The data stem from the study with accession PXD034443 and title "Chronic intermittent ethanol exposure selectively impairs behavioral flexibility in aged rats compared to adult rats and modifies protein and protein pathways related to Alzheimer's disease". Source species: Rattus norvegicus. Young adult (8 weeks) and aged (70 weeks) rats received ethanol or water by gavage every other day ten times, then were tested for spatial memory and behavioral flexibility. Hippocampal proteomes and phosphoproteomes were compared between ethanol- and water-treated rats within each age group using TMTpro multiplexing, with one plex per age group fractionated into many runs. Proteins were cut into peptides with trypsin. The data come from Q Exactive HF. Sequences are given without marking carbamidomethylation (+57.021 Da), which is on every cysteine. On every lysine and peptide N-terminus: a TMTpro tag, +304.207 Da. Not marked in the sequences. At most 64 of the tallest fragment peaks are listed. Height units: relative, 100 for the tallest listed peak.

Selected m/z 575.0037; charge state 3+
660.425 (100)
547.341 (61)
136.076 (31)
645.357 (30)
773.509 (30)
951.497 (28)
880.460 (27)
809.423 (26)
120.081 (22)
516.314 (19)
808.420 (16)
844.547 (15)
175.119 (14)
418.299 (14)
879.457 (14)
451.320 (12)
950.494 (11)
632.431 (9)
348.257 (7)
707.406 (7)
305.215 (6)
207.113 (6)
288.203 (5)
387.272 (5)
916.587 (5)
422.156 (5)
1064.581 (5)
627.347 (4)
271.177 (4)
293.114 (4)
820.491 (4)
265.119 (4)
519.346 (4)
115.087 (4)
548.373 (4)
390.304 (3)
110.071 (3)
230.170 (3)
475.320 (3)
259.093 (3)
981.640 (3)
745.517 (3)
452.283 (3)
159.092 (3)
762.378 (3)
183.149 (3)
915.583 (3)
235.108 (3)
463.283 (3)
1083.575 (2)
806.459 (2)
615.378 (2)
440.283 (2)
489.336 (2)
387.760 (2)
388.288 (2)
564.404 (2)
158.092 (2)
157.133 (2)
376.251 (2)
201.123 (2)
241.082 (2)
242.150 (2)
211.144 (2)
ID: LELLAAYEEVIR
Confidence: confident, 99%
Theoretical neutral mass: 1721.9888 Da
Precursor error: +0.3 ppm
Matched intensity: 68%
Bond coverage: 11 of 11
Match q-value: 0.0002
Residues the ladder does not order: none
Annotated peaks:
mz,ion
175.119,y1+
288.203,y2+
387.272,y3+
516.314,y4+
645.357,y5+
808.420,y6+
879.457,y7+
950.494,y8+
418.299,b1+
547.341,b2+
660.425,b3+
773.509,b4+
844.547,b5+
915.583,b6+
158.092,y1-NH3+
271.177,y2-NH3+
627.347,y5-H2O+
390.304,a1+
519.346,a2+
632.431,a3+
745.517,a4+
207.113,internal-AY-CO
235.108,internal-AY
241.082,internal-EE-H2O
259.093,internal-EE
265.119,internal-YE-CO
293.114,internal-YE
422.156,internal-YEE
136.076,Y immonium
305.215,whole tag